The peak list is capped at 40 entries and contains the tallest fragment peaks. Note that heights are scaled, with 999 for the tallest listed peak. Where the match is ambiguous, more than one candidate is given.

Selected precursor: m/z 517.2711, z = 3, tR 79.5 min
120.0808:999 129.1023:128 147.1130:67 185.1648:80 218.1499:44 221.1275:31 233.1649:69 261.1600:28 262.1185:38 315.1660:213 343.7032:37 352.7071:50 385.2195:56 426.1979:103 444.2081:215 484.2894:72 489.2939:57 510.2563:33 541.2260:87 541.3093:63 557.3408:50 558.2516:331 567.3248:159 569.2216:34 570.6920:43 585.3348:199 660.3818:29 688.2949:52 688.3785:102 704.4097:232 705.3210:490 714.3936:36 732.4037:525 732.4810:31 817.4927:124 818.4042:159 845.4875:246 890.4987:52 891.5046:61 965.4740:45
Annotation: {"147.11": "y1", "315.17": "y3", "444.21": "y4", "558.25": "y5", "705.32": "y6", "818.40": "y7", "965.47": "y8", "385.22": "b3", "484.29": "b4", "585.33": "b5", "732.40": "b6", "845.49": "b7", "129.10": "y1-18", "426.20": "y4-18", "541.23": "y5-17", "688.29": "y6-17", "567.32": "b5-18", "714.39": "b6-18", "557.34": "a5", "704.41": "a6", "817.49": "a7", "233.16": "FL-28 internal", "261.16": "FL internal", "262.12": "FN internal", "120.08": "imm F"}
ID: IRDVTFLFNEE(-h2o)GK
How sure: 65%
Alternatives: IRDVTFLFNE(-h2o)EGK (25%)
Neutral mass: 1548.791 Da

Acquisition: Cleavage enzyme: trypsin. Data were collected with HCD fragmentation on Orbitrap Exploris 480.